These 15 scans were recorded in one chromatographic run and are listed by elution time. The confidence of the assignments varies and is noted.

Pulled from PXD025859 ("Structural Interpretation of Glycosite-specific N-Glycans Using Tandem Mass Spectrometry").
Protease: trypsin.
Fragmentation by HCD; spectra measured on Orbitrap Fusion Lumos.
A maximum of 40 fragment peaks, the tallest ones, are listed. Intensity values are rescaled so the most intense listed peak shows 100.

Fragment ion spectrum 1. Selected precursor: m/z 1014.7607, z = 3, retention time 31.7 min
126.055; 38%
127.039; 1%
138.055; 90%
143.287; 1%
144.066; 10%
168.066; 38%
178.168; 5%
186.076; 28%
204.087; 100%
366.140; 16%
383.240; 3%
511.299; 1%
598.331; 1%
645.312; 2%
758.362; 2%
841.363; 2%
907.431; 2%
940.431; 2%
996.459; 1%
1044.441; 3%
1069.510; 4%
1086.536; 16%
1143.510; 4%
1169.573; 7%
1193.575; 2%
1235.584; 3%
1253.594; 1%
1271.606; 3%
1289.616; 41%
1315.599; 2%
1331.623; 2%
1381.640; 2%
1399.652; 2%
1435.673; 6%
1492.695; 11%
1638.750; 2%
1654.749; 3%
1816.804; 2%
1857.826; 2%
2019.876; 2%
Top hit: TLNC[+57.0215]SGAHVK, glycosylated (about 1956 Da of glycan, composition uncertain), fairly high, 90%
Measured neutral mass: 3041.260 Da
Matched peaks:
126.055; 38% <?>
127.039; 1% <?>
138.055; 90% <HexNAc fragment oxonium>
143.287; 1% <?>
144.066; 10% <HexNAc fragment oxonium>
168.066; 38% <HexNAc-2H2O oxonium>
178.168; 5% <?>
186.076; 28% <HexNAc-H2O oxonium>
204.087; 100% <HexNAc oxonium>
366.140; 16% <HexHexNAc oxonium>
383.240; 3% <y3>
511.299; 1% <y5>
598.331; 1% <y6>
645.312; 2% <Y1^2>
758.362; 2% <y7>
841.363; 2% <b8>
907.431; 2% <?>
940.431; 2% <b9>
996.459; 1% <?>
1044.441; 3% <?>
1069.510; 4% <?>
1086.536; 16% <Y0>
1143.510; 4% <?>
1169.573; 7% <?>
1193.575; 2% <?>
1235.584; 3% <?>
1253.594; 1% <?>
1271.606; 3% <?>
1289.616; 41% <Y1>
1315.599; 2% <?>
1331.623; 2% <?>
1381.640; 2% <?>
1399.652; 2% <?>
1435.673; 6% <Y1+Fuc>
1492.695; 11% <Y2>
1638.750; 2% <Y2+Fuc>
1654.749; 3% <Y3>
1816.804; 2% <Y4>
1857.826; 2% <?>
2019.876; 2% <?>

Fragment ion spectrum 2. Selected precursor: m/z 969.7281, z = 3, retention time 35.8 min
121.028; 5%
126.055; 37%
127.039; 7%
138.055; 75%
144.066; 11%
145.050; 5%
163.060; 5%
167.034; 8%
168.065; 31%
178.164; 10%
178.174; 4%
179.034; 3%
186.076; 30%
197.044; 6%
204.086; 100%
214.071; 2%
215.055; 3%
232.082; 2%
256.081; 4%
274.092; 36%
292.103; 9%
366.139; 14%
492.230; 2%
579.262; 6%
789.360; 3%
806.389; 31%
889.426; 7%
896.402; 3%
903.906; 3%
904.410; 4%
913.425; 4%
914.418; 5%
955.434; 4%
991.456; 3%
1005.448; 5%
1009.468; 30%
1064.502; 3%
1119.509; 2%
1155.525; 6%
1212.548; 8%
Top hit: N[+2100.7615]ISSEEK, fairly high, 90%
Mods: an N-glycan of composition HexNAc5Hex4Fuc1NeuAc1 on N1; Chemical formula: C113H187N15O72; Share of listed intensity explained: 72%; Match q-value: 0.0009; Measured neutral mass: 2906.162 Da; Order not fixed by the main ion series: N1-I2, S4-K7
Matched peaks:
121.028; 5% <?>
126.055; 37% <?>
127.039; 7% <?>
138.055; 75% <HexNAc fragment oxonium>
144.066; 11% <HexNAc fragment oxonium>
145.050; 5% <?>
163.060; 5% <?>
167.034; 8% <?>
168.065; 31% <HexNAc-2H2O oxonium>
178.164; 10% <?>
178.174; 4% <?>
179.034; 3% <?>
186.076; 30% <HexNAc-H2O oxonium>
197.044; 6% <?>
204.086; 100% <HexNAc oxonium>
214.071; 2% <?>
215.055; 3% <?>
232.082; 2% <?>
256.081; 4% <?>
274.092; 36% <NeuAc-H2O oxonium>
292.103; 9% <NeuAc oxonium>
366.139; 14% <HexHexNAc oxonium>
492.230; 2% <y4>
579.262; 6% <y5>
789.360; 3% <?>
806.389; 31% <Y0>
889.426; 7% <?>
896.402; 3% <?>
903.906; 3% <?>
904.410; 4% <?>
913.425; 4% <?>
914.418; 5% <?>
955.434; 4% <?>
991.456; 3% <?>
1005.448; 5% <?>
1009.468; 30% <Y1>
1064.502; 3% <?>
1119.509; 2% <?>
1155.525; 6% <Y1+Fuc>
1212.548; 8% <Y2>

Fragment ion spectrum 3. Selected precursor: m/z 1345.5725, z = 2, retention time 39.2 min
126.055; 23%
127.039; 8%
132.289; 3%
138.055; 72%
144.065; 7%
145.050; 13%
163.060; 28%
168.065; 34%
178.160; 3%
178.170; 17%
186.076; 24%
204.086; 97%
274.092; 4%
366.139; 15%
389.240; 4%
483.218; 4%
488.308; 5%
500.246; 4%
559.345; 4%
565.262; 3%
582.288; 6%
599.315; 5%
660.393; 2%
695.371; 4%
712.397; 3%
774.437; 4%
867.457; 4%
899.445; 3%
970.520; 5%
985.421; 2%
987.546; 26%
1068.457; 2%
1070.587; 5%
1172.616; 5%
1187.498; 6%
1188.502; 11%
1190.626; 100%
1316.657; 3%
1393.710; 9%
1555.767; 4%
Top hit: VN[+1702.5813]NTAVIEK, fairly high, 90%
Mods: an N-glycan of composition HexNAc2Hex8 on N2; Chemical formula: C106H180N14O65; Share of listed intensity explained: 75%; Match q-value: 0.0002; Measured neutral mass: 2689.130 Da; Order not fixed by the main ion series: V1-N2, E8-K9
Matched peaks:
126.055; 23% <?>
127.039; 8% <?>
132.289; 3% <?>
138.055; 72% <HexNAc fragment oxonium>
144.065; 7% <HexNAc fragment oxonium>
145.050; 13% <?>
163.060; 28% <?>
168.065; 34% <HexNAc-2H2O oxonium>
178.160; 3% <?>
178.170; 17% <?>
186.076; 24% <HexNAc-H2O oxonium>
204.086; 97% <HexNAc oxonium>
274.092; 4% <?>
366.139; 15% <HexHexNAc oxonium>
389.240; 4% <y3>
483.218; 4% <b5-NH3>
488.308; 5% <y4>
500.246; 4% <b5>
559.345; 4% <y5>
565.262; 3% <?>
582.288; 6% <b6-NH3>
599.315; 5% <b6>
660.393; 2% <y6>
695.371; 4% <b7-NH3>
712.397; 3% <b7>
774.437; 4% <y7>
867.457; 4% <?>
899.445; 3% <?>
970.520; 5% <?>
985.421; 2% <?>
987.546; 26% <Y0>
1068.457; 2% <?>
1070.587; 5% <?>
1172.616; 5% <?>
1187.498; 6% <?>
1188.502; 11% <?>
1190.626; 100% <Y1>
1316.657; 3% <?>
1393.710; 9% <Y2>
1555.767; 4% <Y3>

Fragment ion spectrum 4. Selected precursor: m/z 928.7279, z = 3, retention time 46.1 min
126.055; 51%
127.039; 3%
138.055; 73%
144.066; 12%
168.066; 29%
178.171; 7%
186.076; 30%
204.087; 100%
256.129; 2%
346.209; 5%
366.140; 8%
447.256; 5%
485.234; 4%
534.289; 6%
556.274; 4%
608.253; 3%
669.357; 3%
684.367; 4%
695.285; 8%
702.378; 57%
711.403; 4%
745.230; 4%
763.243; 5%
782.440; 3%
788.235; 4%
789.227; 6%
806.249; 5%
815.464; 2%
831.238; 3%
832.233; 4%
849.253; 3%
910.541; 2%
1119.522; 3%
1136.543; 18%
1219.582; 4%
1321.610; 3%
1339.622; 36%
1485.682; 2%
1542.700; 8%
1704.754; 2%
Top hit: ITN[+1647.6132]ISSDDSGK, fairly high, 90%
Mods: an N-glycan of composition HexNAc5Hex3Fuc1 on N3; Chemical formula: C109H182N18O65; Share of listed intensity explained: 61%; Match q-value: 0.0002; Measured neutral mass: 2783.162 Da; Order not fixed by the main ion series: I1-I4, S6-K11
Matched peaks:
126.055; 51% <?>
127.039; 3% <?>
138.055; 73% <HexNAc fragment oxonium>
144.066; 12% <HexNAc fragment oxonium>
168.066; 29% <HexNAc-2H2O oxonium>
178.171; 7% <?>
186.076; 30% <HexNAc-H2O oxonium>
204.087; 100% <HexNAc oxonium>
256.129; 2% <?>
346.209; 5% <?>
366.140; 8% <HexHexNAc oxonium>
447.256; 5% <?>
485.234; 4% <?>
534.289; 6% <?>
556.274; 4% <?>
608.253; 3% <y6>
669.357; 3% <?>
684.367; 4% <?>
695.285; 8% <y7>
702.378; 57% <?>
711.403; 4% <?>
745.230; 4% <?>
763.243; 5% <?>
782.440; 3% <?>
788.235; 4% <?>
789.227; 6% <?>
806.249; 5% <?>
815.464; 2% <?>
831.238; 3% <?>
832.233; 4% <?>
849.253; 3% <?>
910.541; 2% <?>
1119.522; 3% <?>
1136.543; 18% <Y0>
1219.582; 4% <?>
1321.610; 3% <?>
1339.622; 36% <Y1>
1485.682; 2% <Y1+Fuc>
1542.700; 8% <Y2>
1704.754; 2% <Y3>

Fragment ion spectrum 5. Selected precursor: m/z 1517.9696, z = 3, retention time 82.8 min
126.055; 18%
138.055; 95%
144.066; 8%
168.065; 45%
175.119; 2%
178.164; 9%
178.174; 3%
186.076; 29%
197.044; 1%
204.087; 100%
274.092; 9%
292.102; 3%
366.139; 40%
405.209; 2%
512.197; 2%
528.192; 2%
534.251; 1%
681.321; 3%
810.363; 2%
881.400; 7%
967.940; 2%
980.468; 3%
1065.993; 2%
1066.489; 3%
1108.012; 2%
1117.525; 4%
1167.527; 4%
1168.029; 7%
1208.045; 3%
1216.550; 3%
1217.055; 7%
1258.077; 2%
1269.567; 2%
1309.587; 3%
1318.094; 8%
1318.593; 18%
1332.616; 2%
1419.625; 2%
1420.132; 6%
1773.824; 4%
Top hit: SDVPNTSPNSTSQHVAEFETER, glycosylated (about 2118 Da of glycan, composition uncertain), taking the precursor as the M+2 isotope peak, fairly high, 90%
Measured neutral mass: 4550.887 Da
Matched peaks:
126.055; 18% <?>
138.055; 95% <HexNAc fragment oxonium>
144.066; 8% <HexNAc fragment oxonium>
168.065; 45% <HexNAc-2H2O oxonium>
175.119; 2% <y1>
178.164; 9% <?>
178.174; 3% <?>
186.076; 29% <HexNAc-H2O oxonium>
197.044; 1% <?>
204.087; 100% <HexNAc oxonium>
274.092; 9% <?>
292.102; 3% <?>
366.139; 40% <HexHexNAc oxonium>
405.209; 2% <y3>
512.197; 2% <HexHexNAcFuc oxonium>
528.192; 2% <Hex2HexNAc oxonium>
534.251; 1% <y4>
681.321; 3% <y5>
810.363; 2% <y6>
881.400; 7% <y7>
967.940; 2% <?>
980.468; 3% <y8>
1065.993; 2% <y19^2>
1066.489; 3% <y19^2 isotope>
1108.012; 2% <?>
1117.525; 4% <y9>
1167.527; 4% <?>
1168.029; 7% <?>
1208.045; 3% <?>
1216.550; 3% <Y0^2>
1217.055; 7% <Y0^2 isotope>
1258.077; 2% <?>
1269.567; 2% <?>
1309.587; 3% <?>
1318.094; 8% <Y1^2>
1318.593; 18% <Y1^2 isotope>
1332.616; 2% <y11>
1419.625; 2% <Y2^2>
1420.132; 6% <Y2^2 isotope>
1773.824; 4% <?>

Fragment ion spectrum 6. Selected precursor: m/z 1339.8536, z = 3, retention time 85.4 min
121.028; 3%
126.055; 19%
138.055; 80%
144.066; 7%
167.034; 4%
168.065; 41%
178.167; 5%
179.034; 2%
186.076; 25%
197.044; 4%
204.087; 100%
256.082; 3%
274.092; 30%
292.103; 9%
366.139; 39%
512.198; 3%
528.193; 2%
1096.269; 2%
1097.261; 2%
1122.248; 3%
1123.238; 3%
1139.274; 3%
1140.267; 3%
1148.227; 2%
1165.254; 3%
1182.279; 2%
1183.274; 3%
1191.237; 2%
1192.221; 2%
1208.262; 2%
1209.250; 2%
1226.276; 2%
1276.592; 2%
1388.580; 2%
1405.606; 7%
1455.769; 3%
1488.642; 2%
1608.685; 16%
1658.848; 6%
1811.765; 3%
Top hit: none found
Measured neutral mass: 4016.539 Da

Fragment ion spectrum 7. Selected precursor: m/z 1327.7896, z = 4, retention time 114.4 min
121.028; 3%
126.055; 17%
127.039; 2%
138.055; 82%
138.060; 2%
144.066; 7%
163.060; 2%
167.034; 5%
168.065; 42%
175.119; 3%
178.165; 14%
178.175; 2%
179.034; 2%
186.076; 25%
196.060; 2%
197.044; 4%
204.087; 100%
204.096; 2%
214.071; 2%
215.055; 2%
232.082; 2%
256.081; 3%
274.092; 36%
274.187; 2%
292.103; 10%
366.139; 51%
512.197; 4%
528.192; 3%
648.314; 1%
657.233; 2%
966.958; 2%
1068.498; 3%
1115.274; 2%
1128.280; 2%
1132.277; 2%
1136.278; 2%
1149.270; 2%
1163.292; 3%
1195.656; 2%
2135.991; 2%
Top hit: not identified
Measured neutral mass: 5307.129 Da

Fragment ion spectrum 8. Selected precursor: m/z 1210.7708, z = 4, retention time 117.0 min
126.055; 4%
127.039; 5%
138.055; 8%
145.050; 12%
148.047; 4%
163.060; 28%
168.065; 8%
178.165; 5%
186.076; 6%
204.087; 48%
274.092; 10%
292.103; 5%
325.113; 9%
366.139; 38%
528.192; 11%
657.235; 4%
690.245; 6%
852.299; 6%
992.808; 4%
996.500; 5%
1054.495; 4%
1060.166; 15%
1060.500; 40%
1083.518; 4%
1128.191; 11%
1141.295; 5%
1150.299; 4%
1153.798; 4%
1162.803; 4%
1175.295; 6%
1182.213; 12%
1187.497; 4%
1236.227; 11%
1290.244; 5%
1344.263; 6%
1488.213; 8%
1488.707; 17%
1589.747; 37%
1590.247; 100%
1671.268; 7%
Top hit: none found
Measured neutral mass: 4839.054 Da

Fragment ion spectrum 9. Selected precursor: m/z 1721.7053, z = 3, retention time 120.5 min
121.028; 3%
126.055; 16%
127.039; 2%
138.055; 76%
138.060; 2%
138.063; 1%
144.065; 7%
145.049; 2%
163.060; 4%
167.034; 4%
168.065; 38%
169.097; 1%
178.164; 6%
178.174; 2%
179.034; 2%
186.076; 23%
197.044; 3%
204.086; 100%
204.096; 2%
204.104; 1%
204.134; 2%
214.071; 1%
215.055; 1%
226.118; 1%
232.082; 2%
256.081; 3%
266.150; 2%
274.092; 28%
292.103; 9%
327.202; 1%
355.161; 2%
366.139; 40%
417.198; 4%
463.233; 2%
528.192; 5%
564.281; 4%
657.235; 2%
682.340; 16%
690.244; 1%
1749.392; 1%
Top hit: not identified
Measured neutral mass: 5162.094 Da

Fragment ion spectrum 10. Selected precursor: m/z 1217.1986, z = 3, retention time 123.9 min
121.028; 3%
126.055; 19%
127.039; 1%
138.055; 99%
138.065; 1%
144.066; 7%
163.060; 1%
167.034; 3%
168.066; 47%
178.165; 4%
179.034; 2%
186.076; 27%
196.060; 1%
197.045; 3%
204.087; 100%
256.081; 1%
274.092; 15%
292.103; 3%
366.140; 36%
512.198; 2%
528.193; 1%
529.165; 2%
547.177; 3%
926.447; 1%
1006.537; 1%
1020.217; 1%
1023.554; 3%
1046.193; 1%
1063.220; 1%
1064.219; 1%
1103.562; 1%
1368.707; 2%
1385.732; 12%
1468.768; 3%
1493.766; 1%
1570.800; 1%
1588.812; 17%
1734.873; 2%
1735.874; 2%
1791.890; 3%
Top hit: not identified
Measured neutral mass: 3648.574 Da

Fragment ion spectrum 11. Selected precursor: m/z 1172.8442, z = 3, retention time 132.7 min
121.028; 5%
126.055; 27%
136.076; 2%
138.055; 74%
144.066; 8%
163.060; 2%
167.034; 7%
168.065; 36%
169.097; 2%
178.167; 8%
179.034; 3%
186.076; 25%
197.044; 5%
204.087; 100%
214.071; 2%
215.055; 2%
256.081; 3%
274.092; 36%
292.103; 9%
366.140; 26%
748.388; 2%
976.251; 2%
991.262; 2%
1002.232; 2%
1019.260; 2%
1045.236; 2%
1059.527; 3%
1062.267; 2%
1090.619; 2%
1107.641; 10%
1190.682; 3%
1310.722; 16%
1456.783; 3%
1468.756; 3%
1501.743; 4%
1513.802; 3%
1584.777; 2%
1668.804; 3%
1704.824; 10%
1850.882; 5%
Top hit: unidentified
Measured neutral mass: 3515.511 Da

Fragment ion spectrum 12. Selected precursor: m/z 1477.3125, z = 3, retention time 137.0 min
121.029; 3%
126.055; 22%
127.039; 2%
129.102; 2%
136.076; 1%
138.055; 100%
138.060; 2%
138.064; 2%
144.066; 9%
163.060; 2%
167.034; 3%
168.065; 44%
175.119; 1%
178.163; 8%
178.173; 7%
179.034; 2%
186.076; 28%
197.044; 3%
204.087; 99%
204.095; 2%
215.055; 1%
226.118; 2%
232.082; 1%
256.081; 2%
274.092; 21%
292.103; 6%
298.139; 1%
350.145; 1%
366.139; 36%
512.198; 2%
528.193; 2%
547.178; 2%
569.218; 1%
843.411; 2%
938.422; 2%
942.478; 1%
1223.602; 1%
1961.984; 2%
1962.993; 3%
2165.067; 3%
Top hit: unidentified
Measured neutral mass: 4428.916 Da

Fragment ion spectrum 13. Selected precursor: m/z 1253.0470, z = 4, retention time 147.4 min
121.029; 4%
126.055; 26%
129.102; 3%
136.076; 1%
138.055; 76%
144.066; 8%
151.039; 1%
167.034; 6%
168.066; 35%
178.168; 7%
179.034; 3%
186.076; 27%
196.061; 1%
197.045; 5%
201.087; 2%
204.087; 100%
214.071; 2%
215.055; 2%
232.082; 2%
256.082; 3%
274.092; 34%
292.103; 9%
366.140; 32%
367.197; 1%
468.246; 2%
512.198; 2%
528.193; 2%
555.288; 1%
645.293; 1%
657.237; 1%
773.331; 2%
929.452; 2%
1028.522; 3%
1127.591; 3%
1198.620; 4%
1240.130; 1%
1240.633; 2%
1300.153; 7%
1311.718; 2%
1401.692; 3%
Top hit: YIITWDHVVALSNESTVTGYK with an N-glycan of about 2612 Da, composition not settled, taking the precursor as the M+1 isotope peak, fairly high, 90%
Measured neutral mass: 5008.159 Da
Matched peaks:
121.029; 4% <?>
126.055; 26% <?>
129.102; 3% <y1-H2O>
136.076; 1% <imm. Y>
138.055; 76% <HexNAc fragment oxonium>
144.066; 8% <HexNAc fragment oxonium>
151.039; 1% <?>
167.034; 6% <?>
168.066; 35% <HexNAc-2H2O oxonium>
178.168; 7% <?>
179.034; 3% <?>
186.076; 27% <HexNAc-H2O oxonium>
196.061; 1% <?>
197.045; 5% <?>
201.087; 2% <?>
204.087; 100% <HexNAc oxonium>
214.071; 2% <?>
215.055; 2% <?>
232.082; 2% <?>
256.082; 3% <?>
274.092; 34% <NeuAc-H2O oxonium>
292.103; 9% <NeuAc oxonium>
366.140; 32% <HexHexNAc oxonium>
367.197; 1% <y3>
468.246; 2% <y4>
512.198; 2% <HexHexNAcFuc oxonium>
528.193; 2% <Hex2HexNAc oxonium>
555.288; 1% <b9-H2O^2>
645.293; 1% <?>
657.237; 1% <HexHexNAcNeuAc oxonium>
773.331; 2% <?>
929.452; 2% <b7>
1028.522; 3% <b8>
1127.591; 3% <b9>
1198.620; 4% <b10>
1240.130; 1% <?>
1240.633; 2% <?>
1300.153; 7% <Y1^2>
1311.718; 2% <b11>
1401.692; 3% <Y2^2>

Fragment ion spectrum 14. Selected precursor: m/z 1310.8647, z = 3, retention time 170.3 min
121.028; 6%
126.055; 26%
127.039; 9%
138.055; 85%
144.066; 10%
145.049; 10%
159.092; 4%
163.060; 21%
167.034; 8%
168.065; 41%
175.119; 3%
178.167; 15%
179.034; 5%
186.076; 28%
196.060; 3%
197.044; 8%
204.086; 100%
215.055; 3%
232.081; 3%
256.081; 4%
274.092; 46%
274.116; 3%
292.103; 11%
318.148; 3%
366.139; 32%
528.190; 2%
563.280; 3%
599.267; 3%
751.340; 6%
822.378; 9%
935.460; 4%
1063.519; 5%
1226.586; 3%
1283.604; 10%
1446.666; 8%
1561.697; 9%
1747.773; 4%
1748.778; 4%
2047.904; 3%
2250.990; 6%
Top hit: none found
Measured neutral mass: 3929.572 Da

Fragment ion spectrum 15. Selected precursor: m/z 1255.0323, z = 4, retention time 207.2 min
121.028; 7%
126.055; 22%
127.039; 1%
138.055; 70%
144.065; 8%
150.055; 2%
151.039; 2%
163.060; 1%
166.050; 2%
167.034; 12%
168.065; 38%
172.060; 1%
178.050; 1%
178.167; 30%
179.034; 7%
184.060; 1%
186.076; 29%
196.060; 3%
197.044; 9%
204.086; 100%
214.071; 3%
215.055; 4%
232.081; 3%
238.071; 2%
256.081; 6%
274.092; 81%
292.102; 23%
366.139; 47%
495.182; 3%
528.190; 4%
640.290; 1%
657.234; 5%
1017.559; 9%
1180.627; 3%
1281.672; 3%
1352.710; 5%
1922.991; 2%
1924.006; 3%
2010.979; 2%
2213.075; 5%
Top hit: no confident match
Measured neutral mass: 5016.100 Da